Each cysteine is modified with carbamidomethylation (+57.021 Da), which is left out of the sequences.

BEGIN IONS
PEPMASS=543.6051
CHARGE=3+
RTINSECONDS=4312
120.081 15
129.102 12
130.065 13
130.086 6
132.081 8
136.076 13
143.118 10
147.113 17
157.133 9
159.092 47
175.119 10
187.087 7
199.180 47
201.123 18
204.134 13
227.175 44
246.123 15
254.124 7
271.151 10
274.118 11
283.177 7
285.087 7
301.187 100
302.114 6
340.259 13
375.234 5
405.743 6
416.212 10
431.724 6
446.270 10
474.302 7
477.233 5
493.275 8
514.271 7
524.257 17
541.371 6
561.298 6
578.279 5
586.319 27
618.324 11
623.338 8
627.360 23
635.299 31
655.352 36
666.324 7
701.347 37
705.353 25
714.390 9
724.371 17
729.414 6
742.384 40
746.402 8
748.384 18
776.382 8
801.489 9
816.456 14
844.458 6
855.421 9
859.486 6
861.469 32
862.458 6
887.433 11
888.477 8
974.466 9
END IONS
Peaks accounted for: 129.102 y1-H2O | 130.086 y1-NH3 | 147.113 y1 | 159.092 imm. W | 201.123 internal-SI | 204.134 y2 | 246.123 internal-SW-CO | 254.124 b2-NH3 | 271.151 b2 | 274.118 internal-SW | 283.177 y3-H2O | 301.187 y3 | 302.114 internal-WD | 416.212 y4 | 524.257 b5-H2O | 586.319 y6 | 627.360 a6 | 655.352 b6 | 701.347 y7 | 714.390 a7 | 724.371 b7-H2O | 742.384 b7 | 887.433 y8 | 974.466 y9
Match: NRPSSISWDGLDPGK, confident
Modifications: none
Formula: C70H109N21O24
Calculated mass: 1627.7954 Da
Error: -1.2 ppm
Share of listed intensity explained: 51%
Backbone bonds with an ion: 9 of 14
Source protein: Phosphatidylethanolamine-binding protein 1 (Pebp1, P70296)
Organism: Mus musculus
Precursor neutral mass: 1627.793 Da

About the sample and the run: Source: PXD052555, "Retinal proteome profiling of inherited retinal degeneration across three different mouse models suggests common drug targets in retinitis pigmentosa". Sample origin: Mus musculus. Frozen retinas ground in liquid nitrogen, lysed in SDC buffer, reduced with TCEP, alkylated with chloroacetamide, digested with Lys-C and trypsin, desalted on C18; label-free DDA LC-MS/MS on Q Exactive, MaxQuant/MaxLFQ quantification. Recorded for this sample: material: retina; genotype: wild type; health: healthy; time: postnatal day 38; setting: dark rearing to postnatal day 28, then cyclic light rearing for 9 days; sex: female. Proteins were proteolysed with trypsin. MS2 spectra: HCD, acquired on Q Exactive.